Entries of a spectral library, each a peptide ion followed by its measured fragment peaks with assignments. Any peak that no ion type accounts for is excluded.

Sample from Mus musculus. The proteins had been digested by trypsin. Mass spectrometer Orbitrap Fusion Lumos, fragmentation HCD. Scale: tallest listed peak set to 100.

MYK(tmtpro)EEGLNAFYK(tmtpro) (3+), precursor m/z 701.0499
102.055  5% immonium E
104.053  8% immonium M
120.081  14% immonium F
136.076  28% immonium Y
143.118  6% internal GL-28
158.093  6% internal NA-28
171.113  4% internal GL
186.088  9% internal NA
187.072  4% internal EG
228.135  5% internal LN
241.083  5% internal EE-18
259.093  4% internal EE
267.117  27% a(2)
285.157  6% internal GLN
295.112  5% b(2)
298.104  4% internal EEG-18
299.172  3% internal LNA
305.216  30% cleaved tag
316.115  5% internal EEG
333.157  5% internal NAF
356.194  6% internal GLNA
364.211  6% b(3)^2+
451.322  79% y(1)
562.354  16% internal K(tmtpro)E
596.375  17% y(2)-18
614.386  100% y(2)
670.849  5% b(9)^2+
691.398  9% internal K(tmtpro)EE
725.419  10% internal YK(tmtpro)E
727.417  16% b(3)
748.420  9% internal K(tmtpro)EEG
761.455  50% y(3)
832.493  21% y(4)
854.462  5% internal YK(tmtpro)EE
856.460  11% b(4)
929.511  4% y(5)-17
946.536  14% y(5)
957.508  4% a(5)
985.503  8% b(5)
1042.522  7% b(6)
Conf.: 99%

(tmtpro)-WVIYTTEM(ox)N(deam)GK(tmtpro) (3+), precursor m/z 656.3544
102.055  2% immonium E
136.076  43% immonium Y
185.092  9% internal TT-18
203.103  3% internal TT
213.087  4% internal TE-18
231.098  4% internal TE
247.108  6% internal YT-18
259.075  6% internal EM(ox)-18
265.119  2% internal YT
277.086  3% internal EM(ox)
305.215  7% cleaved tag
312.189  2% y(3)^2+
353.707  10% y(4)-64^2+
385.706  11% y(4)^2+
451.320  23% y(1)
463.300  6% a(1)
491.295  30% b(1)
508.342  49% y(2)
562.368  5% a(2)
590.363  79% b(2)
605.359  6% y(3)-18
606.342  3% y(3)-17
623.370  58% y(3)
675.452  6% a(3)
703.447  100% b(3)
706.407  18% y(4)-64
770.405  15% y(4)
835.450  5% y(5)-64
838.517  6% a(4)
866.512  29% b(4)
881.437  2% y(5)-18
899.448  4% y(5)
936.496  3% y(6)-64
949.549  9% b(5)-18
967.559  8% b(5)
1000.495  3% y(6)
1050.595  5% b(6)-18
Conf.: 99%

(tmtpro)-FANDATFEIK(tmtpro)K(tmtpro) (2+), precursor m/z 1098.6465
305.215  74% cleaved tag
424.287  55% a(1)
451.320  100% y(1)
452.282  87% b(1)
495.325  11% a(2)
523.321  30% b(2)
637.365  27% b(3)
722.956  12% y(7)^2+
752.391  96% b(4)
823.426  37% b(5)
873.492  14% b(10)^2+
883.623  91% y(2)
906.463  11% b(6)-18
924.472  41% b(6)
996.708  47% y(3)
1071.546  13% b(7)
1125.753  37% y(4)
1172.590  9% a(8)
1200.585  63% b(8)
1272.819  23% y(5)
1373.870  16% y(6)
1444.904  24% y(7)
Conf.: 99%